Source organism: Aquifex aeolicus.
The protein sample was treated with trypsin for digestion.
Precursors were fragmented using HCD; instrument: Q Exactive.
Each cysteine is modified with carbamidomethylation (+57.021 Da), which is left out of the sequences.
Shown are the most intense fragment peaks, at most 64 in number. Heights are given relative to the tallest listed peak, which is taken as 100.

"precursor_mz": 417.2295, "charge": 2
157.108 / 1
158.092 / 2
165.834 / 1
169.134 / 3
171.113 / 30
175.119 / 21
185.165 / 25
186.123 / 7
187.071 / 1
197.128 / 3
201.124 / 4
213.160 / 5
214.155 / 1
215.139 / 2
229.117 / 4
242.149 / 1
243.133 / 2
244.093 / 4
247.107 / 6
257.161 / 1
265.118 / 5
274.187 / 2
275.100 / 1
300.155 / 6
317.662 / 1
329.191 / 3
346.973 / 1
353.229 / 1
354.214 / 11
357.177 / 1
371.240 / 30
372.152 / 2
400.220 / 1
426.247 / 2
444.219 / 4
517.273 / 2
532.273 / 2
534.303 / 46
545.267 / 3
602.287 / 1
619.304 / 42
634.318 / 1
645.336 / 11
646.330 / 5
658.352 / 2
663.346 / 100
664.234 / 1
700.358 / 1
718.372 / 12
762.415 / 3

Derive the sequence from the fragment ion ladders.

The precursor at m/z 417.2295 with charge 2+ has a neutral mass of 832.444 Da.

From the C-terminus, the y series, with water plus one proton (19.018) as its origin:
y1 175.119: +156.101 = R
y2 274.187: +99.068 = V
y3 371.240: +97.053 = P
y4 534.303: +163.063 = Y
y5 663.346: +129.043 = E
y6 762.415: +99.069 = V
Gap between the last y ion and the whole peptide (MH+): 71.04 = A

b ions, from the N-terminus, starting at a proton (1.007):
b2 171.113: +170.106 = a gap that could be A + V, or G + L/I
b3 300.155: +129.042 = E

AVEYPVR is the matched peptide, and its calculated mass is 832.444 Da.

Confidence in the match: near certain, 99%
Ions assigned: 175.12 [y1], 274.19 [y2], 371.24 [y3], 534.30 [y4], 663.35 [y5], 762.42 [y6], 171.11 [b2], 300.16 [b3], 157.11 [y1-H2O], 158.09 [y1-NH3], 257.16 [y2-NH3], 353.23 [y3-H2O], 354.21 [y3-NH3], 517.27 [y4-NH3], 645.34 [y5-H2O], 169.13 [PV-CO internal], 197.13 [PV internal], 201.12 [VE-CO internal], 229.12 [VE internal]